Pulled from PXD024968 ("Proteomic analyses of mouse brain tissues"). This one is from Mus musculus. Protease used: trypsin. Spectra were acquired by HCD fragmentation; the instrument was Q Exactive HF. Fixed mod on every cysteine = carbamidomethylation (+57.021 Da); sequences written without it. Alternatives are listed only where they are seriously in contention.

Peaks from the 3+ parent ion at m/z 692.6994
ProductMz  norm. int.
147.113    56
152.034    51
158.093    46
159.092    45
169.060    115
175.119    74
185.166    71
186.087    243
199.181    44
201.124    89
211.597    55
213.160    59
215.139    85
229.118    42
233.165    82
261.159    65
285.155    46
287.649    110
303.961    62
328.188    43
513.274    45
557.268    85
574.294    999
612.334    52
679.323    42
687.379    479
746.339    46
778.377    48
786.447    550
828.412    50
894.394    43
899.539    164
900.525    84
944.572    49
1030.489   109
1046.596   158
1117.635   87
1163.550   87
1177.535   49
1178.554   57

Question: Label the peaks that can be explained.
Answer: 158.093 is a2; 169.060 is b2-NH3; 175.119 is y1; 185.166 is internal LV-CO; 186.087 is b2; 201.124 is internal DL-CO; 213.160 is internal LV; 229.118 is internal DL; 233.165 is internal FL-CO; 261.159 is internal FL; 285.155 is b3; 287.649 is y5++; 328.188 is internal VDL; 557.268 is y5-NH3; 574.294 is y5; 612.334 is b6; 687.379 is y6; 786.447 is y7; 828.412 is b8; 899.539 is y8; 1030.489 is b10; 1046.596 is y9; 1117.635 is y10

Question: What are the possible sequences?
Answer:
1. GQVDLVDTMAFLVIPNSTR - near certain, 99%

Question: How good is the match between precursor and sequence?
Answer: Calc. m/z 692.6980, error +2.0 ppm.